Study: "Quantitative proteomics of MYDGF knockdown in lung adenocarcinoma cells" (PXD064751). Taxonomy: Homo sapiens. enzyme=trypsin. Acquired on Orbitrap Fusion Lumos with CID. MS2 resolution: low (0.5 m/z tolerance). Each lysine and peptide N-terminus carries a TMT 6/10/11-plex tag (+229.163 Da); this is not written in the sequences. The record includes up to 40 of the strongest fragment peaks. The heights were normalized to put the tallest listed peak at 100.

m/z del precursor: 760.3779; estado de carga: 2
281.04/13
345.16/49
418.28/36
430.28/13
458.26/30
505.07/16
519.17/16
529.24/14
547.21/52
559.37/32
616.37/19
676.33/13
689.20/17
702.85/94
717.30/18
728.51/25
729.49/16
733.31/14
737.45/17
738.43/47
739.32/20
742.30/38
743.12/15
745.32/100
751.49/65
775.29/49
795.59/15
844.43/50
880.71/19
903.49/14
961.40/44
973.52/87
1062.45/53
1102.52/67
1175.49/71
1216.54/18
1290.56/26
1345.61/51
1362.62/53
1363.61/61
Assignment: DLTGEVEENER (0.99)
Chemical formula: C59[13C]4H103N16[15N]O26 | Mass error: +3.1 ppm | Intensity explained: 62% | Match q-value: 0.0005 | Residues whose order the peaks leave open: none
Peak identities:
418.28	y3
547.21	y4
676.33	y5
775.29	y6
961.40	y8
1062.45	y9
1175.49	y10
345.16	b1
458.26	b2
559.37	b3
616.37	b4
745.32	b5
844.43	b6
973.52	b7
1102.52	b8
1216.54	b9
1345.61	b10
529.24	y4-H2O
430.28	a2
751.49	prec-H2O(2+)